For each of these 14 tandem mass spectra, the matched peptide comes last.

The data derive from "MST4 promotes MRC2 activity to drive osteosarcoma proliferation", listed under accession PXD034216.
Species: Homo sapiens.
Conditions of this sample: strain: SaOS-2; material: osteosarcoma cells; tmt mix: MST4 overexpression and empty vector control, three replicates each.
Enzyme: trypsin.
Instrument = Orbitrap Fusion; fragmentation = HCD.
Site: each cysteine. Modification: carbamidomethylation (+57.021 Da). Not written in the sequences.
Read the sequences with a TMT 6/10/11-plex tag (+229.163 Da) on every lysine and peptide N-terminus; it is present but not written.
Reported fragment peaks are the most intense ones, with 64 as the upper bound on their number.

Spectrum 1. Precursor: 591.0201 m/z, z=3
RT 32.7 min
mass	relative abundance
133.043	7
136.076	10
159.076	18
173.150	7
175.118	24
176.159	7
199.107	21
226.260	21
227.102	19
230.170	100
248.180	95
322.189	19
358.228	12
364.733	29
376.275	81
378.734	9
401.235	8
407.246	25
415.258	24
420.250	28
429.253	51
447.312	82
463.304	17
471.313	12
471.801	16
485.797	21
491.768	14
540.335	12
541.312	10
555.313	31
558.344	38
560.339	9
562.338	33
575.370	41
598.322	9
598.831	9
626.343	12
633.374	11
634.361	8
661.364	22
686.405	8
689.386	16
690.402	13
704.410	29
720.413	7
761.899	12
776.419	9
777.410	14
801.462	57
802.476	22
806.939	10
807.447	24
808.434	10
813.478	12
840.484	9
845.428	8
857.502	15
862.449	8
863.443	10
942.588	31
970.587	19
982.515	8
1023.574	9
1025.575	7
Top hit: REQITLPEQAK
Estimated probability: 0.99
Mods: only the fixed ones; Error: -1.2 ppm; Share of listed intensity explained: 49%; Neutral mass: 1770.038 Da
Peak identities: {"376.275": "y1", "447.312": "y2", "575.370": "y3", "704.410": "y4", "801.462": "y5", "401.235": "y5++", "322.189": "b3++", "378.734": "b4++", "857.502": "b5", "429.253": "b5++", "970.587": "b6", "485.797": "b6++", "558.344": "y3-NH3", "686.405": "y4-H2O", "626.343": "b3-NH3", "840.484": "b5-NH3", "420.250": "b5-H2O++", "689.386": "b10-H2O++", "942.588": "a6", "230.170": "tag ion"}

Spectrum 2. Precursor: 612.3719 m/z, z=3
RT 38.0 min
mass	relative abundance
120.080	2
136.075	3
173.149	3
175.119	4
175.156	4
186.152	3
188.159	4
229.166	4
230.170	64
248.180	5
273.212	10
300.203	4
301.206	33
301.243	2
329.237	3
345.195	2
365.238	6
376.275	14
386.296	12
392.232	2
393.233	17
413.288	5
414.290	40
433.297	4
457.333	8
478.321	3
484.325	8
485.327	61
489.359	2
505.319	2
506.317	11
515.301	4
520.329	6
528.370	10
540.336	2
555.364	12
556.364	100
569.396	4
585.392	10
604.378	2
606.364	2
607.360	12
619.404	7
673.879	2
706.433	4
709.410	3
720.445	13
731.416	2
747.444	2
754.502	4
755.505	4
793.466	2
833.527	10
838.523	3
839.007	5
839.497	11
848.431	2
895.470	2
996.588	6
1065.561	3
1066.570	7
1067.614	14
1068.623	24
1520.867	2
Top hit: DSSVIKEEIK
Estimated probability: 0.90
Mods: only the fixed ones; Error: -4.4 ppm; Share of listed intensity explained: 14%; Neutral mass: 1834.094 Da
Peak identities: {"376.275": "y1", "489.359": "y2", "747.444": "y4", "345.195": "b1", "731.416": "b5", "673.879": "b8++", "606.364": "precursor-H2O+++", "230.170": "tag ion"}

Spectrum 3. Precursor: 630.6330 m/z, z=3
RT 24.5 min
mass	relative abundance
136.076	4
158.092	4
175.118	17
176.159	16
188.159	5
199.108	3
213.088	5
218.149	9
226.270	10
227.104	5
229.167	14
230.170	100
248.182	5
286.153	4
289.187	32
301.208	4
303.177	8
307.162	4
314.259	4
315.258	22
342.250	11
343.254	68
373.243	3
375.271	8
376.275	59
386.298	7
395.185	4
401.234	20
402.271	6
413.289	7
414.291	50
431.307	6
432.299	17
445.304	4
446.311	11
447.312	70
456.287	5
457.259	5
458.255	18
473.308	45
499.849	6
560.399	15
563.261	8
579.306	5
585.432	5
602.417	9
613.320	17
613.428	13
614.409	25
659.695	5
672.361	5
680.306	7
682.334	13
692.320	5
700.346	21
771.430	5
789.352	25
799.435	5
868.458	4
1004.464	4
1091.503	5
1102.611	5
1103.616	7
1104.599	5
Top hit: GNPDSVSNTPEMEQR
Estimated probability: 0.99
Mods: only the fixed ones; Error: -0.9 ppm; Share of listed intensity explained: 27%; Neutral mass: 1888.877 Da
Peak identities: {"175.118": "y1", "303.177": "y2", "563.261": "y4", "789.352": "y6", "395.185": "y6++", "1004.464": "y8", "401.234": "b2", "613.320": "b4", "700.346": "b5", "158.092": "y1-NH3", "286.153": "y2-NH3", "682.334": "b5-H2O", "373.243": "a2", "230.170": "tag ion"}

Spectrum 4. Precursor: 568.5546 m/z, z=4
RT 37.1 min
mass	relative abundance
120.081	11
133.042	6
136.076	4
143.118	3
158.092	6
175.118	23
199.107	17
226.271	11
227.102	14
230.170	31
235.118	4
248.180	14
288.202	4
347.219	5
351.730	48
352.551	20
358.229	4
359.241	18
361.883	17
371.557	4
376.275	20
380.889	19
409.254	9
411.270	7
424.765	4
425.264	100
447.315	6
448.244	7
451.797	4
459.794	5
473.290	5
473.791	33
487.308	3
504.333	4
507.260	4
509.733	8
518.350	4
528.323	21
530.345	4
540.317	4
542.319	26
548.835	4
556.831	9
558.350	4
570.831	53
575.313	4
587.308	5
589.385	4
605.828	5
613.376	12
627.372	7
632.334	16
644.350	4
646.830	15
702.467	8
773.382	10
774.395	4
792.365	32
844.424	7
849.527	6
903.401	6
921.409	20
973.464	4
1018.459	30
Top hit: KDFPHGIPECGTDALR
Estimated probability: 0.99
Mods: only the fixed ones; Error: +0.4 ppm; Share of listed intensity explained: 67%; Neutral mass: 2270.189 Da
Peak identities: {"175.118": "y1", "288.202": "y2", "359.241": "y3", "575.313": "y5", "632.334": "y6", "792.365": "y7", "921.409": "y8", "1018.459": "y9", "509.733": "y9++", "351.730": "b2++", "849.527": "b3", "425.264": "b3++", "473.791": "b4++", "542.319": "b5++", "361.883": "b5+++", "570.831": "b6++", "380.889": "b6+++", "627.372": "b7++", "158.092": "y1-NH3", "903.401": "y8-H2O", "199.107": "internal PE-CO", "227.102": "internal PE", "235.118": "internal PH", "120.081": "F immonium", "133.042": "C(cam) immonium", "230.170": "tag ion"}

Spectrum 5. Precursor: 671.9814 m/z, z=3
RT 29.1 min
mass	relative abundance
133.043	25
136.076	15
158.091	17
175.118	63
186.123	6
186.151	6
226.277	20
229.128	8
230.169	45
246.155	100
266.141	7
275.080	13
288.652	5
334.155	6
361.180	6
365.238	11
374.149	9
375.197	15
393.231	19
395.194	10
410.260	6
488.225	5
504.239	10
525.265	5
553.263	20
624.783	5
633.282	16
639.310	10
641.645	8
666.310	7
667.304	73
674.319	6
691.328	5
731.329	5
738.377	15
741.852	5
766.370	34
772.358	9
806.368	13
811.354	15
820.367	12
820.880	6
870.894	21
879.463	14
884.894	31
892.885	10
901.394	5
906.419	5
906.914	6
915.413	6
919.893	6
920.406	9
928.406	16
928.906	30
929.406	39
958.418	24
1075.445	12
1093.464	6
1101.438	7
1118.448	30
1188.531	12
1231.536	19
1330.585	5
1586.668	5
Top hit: YCNVLCGEREEEAR
Estimated probability: 0.99
Mods: only the fixed ones; Error: -1.2 ppm; Share of listed intensity explained: 72%; Neutral mass: 2012.922 Da
Peak identities: {"175.118": "y1", "246.155": "y2", "375.197": "y3", "504.239": "y4", "633.282": "y5", "395.194": "y6++", "488.225": "y8++", "624.783": "y10++", "674.319": "y11++", "811.354": "y13++", "393.231": "b1", "553.263": "b2", "667.304": "b3", "766.370": "b4", "879.463": "b5", "691.328": "b9++", "820.367": "b11++", "884.894": "b12++", "920.406": "b13++", "158.091": "y1-NH3", "229.128": "y2-NH3", "772.358": "y6-NH3", "901.394": "y7-NH3", "958.418": "y8-NH3", "1118.448": "y9-NH3", "1231.536": "y10-NH3", "365.238": "a1", "525.265": "a2", "639.310": "a3", "738.377": "a4", "666.310": "precursor-NH3+++", "275.080": "internal CN", "374.149": "internal CNV", "133.043": "C(cam) immonium", "136.076": "Y immonium", "230.169": "tag ion"}

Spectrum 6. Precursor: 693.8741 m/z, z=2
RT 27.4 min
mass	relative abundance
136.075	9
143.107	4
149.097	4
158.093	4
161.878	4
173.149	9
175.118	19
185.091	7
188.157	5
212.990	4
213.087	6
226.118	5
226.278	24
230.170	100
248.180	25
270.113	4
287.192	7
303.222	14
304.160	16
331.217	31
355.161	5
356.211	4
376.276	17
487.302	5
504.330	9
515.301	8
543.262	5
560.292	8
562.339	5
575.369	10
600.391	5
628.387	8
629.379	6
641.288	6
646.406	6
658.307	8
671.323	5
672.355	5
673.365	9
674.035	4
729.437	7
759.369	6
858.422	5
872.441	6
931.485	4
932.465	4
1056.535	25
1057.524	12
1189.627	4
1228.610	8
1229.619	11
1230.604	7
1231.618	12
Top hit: TPSITPQEER
Estimated probability: 0.99
Mods: only the fixed ones; Error: -1.2 ppm; Share of listed intensity explained: 50%; Neutral mass: 1385.734 Da
Peak identities: {"175.118": "y1", "304.160": "y2", "658.307": "y5", "759.369": "y6", "872.441": "y7", "1056.535": "y9", "331.217": "b1", "515.301": "b3", "628.387": "b4", "729.437": "b5", "158.093": "y1-NH3", "543.262": "y4-H2O", "641.288": "y5-NH3", "303.222": "a1", "487.302": "a3", "600.391": "a4", "355.161": "internal PQE", "230.170": "tag ion"}

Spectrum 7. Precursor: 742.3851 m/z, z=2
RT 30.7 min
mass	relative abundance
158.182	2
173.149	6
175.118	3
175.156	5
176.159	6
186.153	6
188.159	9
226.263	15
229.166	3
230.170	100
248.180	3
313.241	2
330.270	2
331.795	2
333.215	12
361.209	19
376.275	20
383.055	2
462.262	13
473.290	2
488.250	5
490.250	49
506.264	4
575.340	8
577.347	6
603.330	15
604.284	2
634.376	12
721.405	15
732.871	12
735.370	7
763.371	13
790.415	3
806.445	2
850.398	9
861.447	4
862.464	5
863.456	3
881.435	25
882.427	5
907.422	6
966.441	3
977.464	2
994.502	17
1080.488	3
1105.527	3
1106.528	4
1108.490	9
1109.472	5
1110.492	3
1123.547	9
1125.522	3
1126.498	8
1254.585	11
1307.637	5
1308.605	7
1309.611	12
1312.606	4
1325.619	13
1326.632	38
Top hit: MEICSGSNK
Estimated probability: 0.99
Mods: only the fixed ones; Error: -1.3 ppm; Share of listed intensity explained: 62%; Neutral mass: 1482.756 Da
Peak identities: {"376.275": "y1", "577.347": "y3", "634.376": "y4", "721.405": "y5", "881.435": "y6", "994.502": "y7", "1123.547": "y8", "361.209": "b1", "490.250": "b2", "603.330": "b3", "763.371": "b4", "850.398": "b5", "907.422": "b6", "1108.490": "b8", "473.290": "y2-NH3", "1106.528": "y8-NH3", "333.215": "a1", "462.262": "a2", "575.340": "a3", "735.370": "a4", "230.170": "tag ion"}

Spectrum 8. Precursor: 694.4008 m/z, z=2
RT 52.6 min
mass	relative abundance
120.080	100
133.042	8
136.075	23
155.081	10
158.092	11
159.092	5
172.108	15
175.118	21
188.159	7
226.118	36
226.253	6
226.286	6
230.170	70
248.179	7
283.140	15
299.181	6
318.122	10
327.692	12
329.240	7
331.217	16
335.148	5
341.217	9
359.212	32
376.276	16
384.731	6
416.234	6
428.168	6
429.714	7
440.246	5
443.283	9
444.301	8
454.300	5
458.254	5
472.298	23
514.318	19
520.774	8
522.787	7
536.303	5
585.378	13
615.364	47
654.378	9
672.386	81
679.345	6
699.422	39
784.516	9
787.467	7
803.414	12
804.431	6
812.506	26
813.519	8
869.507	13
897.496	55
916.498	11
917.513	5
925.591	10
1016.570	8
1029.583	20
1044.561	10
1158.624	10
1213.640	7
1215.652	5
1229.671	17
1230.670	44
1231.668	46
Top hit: ELINLIQCR
Estimated probability: 0.99
Mods: only the fixed ones; Error: +1.0 ppm; Share of listed intensity explained: 33%; Neutral mass: 1386.787 Da
Peak identities: {"175.118": "y1", "335.148": "y2", "803.414": "y6", "916.498": "y7", "1029.583": "y8", "359.212": "b1", "472.298": "b2", "585.378": "b3", "699.422": "b4", "812.506": "b5", "925.591": "b6", "158.092": "y1-NH3", "318.122": "y2-NH3", "331.217": "a1", "444.301": "a2", "784.516": "a5", "341.217": "internal LIN", "454.300": "internal LINL", "133.042": "C(cam) immonium", "230.170": "tag ion"}

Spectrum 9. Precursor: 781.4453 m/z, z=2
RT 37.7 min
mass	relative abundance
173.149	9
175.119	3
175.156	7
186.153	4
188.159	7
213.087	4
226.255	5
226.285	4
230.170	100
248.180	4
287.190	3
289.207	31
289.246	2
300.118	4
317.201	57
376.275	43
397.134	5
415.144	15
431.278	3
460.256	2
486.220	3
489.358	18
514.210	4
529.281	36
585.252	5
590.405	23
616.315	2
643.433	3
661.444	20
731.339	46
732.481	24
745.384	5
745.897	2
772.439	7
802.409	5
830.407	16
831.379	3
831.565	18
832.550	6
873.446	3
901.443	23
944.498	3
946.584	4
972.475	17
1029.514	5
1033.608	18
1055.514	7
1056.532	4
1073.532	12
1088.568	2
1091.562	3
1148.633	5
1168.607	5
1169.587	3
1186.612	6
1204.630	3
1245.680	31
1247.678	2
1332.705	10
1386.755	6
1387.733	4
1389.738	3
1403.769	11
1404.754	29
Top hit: SPDSDVAATLK
Estimated probability: 0.99
Mods: only the fixed ones; Error: -0.3 ppm; Share of listed intensity explained: 76%; Neutral mass: 1560.876 Da
Peak identities: {"376.275": "y1", "489.358": "y2", "590.405": "y3", "661.444": "y4", "732.481": "y5", "1033.608": "y8", "1148.633": "y9", "1245.680": "y10", "317.201": "b1", "529.281": "b3", "616.315": "b4", "731.339": "b5", "830.407": "b6", "901.443": "b7", "972.475": "b8", "1073.532": "b9", "1186.612": "b10", "643.433": "y4-H2O", "1055.514": "b9-H2O", "1168.607": "b10-H2O", "289.207": "a1", "802.409": "a6", "873.446": "a7", "772.439": "precursor-H2O++", "213.087": "internal PD", "300.118": "internal PDS", "415.144": "internal PDSD", "514.210": "internal PDSDV", "585.252": "internal PDSDVA", "230.170": "tag ion"}

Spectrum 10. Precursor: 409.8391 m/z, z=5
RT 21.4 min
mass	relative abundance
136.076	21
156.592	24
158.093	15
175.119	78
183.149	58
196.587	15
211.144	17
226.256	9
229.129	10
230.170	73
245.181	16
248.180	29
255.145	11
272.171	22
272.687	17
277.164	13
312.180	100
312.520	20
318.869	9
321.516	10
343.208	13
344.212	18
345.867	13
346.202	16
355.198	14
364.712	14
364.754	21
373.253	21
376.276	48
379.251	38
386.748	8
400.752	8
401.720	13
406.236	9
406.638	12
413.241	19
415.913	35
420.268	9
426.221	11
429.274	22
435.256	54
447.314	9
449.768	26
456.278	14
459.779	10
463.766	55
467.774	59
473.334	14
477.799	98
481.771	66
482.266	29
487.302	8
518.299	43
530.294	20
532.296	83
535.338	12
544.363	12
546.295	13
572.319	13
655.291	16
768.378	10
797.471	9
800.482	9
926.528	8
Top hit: NLDRPHEPEKVPR
Estimated probability: 0.99
Mods: only the fixed ones; Error: +0.4 ppm; Share of listed intensity explained: 33%; Neutral mass: 2044.159 Da
Peak identities: {"175.119": "y1", "272.171": "y2", "364.754": "y4++", "429.274": "y5++", "477.799": "y6++", "318.869": "y6+++", "530.294": "y11+++", "344.212": "b1", "572.319": "b3", "364.712": "b4++", "413.241": "b5++", "481.771": "b6++", "321.516": "b6+++", "546.295": "b7++", "158.093": "y1-NH3", "255.145": "y2-NH3", "420.268": "y5-H2O++", "406.236": "precursor-H2O^5", "230.170": "tag ion"}

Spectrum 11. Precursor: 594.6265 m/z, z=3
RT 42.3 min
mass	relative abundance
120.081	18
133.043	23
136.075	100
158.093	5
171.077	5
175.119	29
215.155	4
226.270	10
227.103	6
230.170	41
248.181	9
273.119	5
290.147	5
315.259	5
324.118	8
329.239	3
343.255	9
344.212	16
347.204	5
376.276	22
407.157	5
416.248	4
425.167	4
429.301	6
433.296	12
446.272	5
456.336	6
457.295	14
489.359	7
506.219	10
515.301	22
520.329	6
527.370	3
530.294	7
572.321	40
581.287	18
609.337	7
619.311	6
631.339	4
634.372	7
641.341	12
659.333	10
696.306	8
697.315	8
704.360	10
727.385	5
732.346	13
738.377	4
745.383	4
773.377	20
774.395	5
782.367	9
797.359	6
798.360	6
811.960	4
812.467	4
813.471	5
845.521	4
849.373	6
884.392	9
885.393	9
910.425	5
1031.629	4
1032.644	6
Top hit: WNENVQYLSEDR
Estimated probability: 0.99
Mods: only the fixed ones; Error: -0.4 ppm; Share of listed intensity explained: 38%; Neutral mass: 1780.858 Da
Peak identities: {"175.119": "y1", "290.147": "y2", "506.219": "y4", "619.311": "y5", "782.367": "y6", "910.425": "y7", "416.248": "b1", "530.294": "b2", "659.333": "b3", "773.377": "b4", "158.093": "y1-NH3", "273.119": "y2-NH3", "631.339": "a3", "745.383": "a4", "136.075": "Y immonium", "230.170": "tag ion"}

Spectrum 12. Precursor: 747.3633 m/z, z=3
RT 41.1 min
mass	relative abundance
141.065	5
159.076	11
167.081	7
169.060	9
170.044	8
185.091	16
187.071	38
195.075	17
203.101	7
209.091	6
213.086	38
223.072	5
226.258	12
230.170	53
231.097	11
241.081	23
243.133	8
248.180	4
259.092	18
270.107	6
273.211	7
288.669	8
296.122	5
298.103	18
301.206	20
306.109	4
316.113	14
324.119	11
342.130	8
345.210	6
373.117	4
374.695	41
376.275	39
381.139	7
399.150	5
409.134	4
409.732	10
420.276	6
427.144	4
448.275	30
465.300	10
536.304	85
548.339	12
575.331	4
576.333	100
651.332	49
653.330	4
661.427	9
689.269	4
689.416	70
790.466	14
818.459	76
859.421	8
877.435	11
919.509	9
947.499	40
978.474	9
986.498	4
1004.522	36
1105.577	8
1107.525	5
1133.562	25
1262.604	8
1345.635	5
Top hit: AFQLEEGEETEPDCK
Estimated probability: 0.99
Mods: only the fixed ones; Error: -1.8 ppm; Share of listed intensity explained: 85%; Neutral mass: 2239.068 Da
Peak identities: {"376.275": "y1", "536.304": "y2", "651.332": "y3", "374.695": "y4++", "978.474": "y6", "1107.525": "y7", "301.206": "b1", "448.275": "b2", "576.333": "b3", "689.416": "b4", "818.459": "b5", "947.499": "b6", "1004.522": "b7", "1133.562": "b8", "1262.604": "b9", "859.421": "y5-H2O", "1345.635": "b10-H2O", "273.211": "a1", "420.276": "a2", "548.339": "a3", "790.466": "a5", "919.509": "a6", "1105.577": "a8", "159.076": "internal EG-CO", "169.060": "internal EG-H2O", "185.091": "internal PD-CO", "187.071": "internal EG", "203.101": "internal ET-CO", "213.086": "internal PD", "231.097": "internal ET", "241.081": "internal EE-H2O", "243.133": "internal LE", "259.092": "internal EE", "298.103": "internal EEG-H2O", "316.113": "internal EEG", "324.119": "internal EPD-H2O", "342.130": "internal EPD", "373.117": "internal PDC", "230.170": "tag ion"}

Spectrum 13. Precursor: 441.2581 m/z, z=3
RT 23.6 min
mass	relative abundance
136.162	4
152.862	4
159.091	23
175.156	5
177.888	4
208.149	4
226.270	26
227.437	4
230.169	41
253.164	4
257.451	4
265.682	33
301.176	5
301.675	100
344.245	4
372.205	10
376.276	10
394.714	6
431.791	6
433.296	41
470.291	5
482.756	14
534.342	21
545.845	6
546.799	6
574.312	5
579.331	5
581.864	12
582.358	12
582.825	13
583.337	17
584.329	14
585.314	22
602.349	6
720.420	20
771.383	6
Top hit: RTDWTGK
Estimated probability: 0.95
Mods: only the fixed ones; Error: -2.3 ppm; Share of listed intensity explained: 59%; Neutral mass: 1320.752 Da
Peak identities: {"376.276": "y1", "433.296": "y2", "534.342": "y3", "720.420": "y4", "602.349": "b3", "301.675": "b3++", "394.714": "b4++", "470.291": "b2-NH3", "584.329": "b3-H2O", "585.314": "b3-NH3", "159.091": "W immonium", "230.169": "tag ion"}

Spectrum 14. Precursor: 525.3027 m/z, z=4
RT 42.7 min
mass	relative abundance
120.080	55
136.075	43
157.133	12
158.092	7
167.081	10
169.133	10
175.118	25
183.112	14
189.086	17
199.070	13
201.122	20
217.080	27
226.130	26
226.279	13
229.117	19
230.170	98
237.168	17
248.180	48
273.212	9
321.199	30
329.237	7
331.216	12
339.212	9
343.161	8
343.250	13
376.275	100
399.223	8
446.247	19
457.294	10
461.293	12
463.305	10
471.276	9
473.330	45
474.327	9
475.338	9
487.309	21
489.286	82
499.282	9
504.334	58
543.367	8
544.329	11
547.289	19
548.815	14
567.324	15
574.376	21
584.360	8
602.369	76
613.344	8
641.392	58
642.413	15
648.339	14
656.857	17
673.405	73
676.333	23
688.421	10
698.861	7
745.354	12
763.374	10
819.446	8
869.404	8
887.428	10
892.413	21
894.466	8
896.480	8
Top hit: TGTIALSEVENIHQK
Estimated probability: 0.99
Mods: only the fixed ones; Error: -0.9 ppm; Share of listed intensity explained: 58%; Neutral mass: 2097.182 Da
Peak identities: {"376.275": "y1", "504.334": "y2", "641.392": "y3", "321.199": "y3++", "499.282": "y6++", "548.815": "y7++", "613.344": "y8++", "656.857": "y9++", "331.216": "b1", "489.286": "b3", "602.369": "b4", "673.405": "b5", "487.309": "y2-NH3", "648.339": "y9-NH3++", "471.276": "b3-H2O", "584.360": "b4-H2O", "461.293": "a3", "574.376": "a4", "183.112": "internal LS-H2O", "189.086": "internal SE-CO", "199.070": "internal SE-H2O", "201.122": "internal LS", "217.080": "internal SE", "229.117": "internal EV", "343.161": "internal VEN", "230.170": "tag ion"}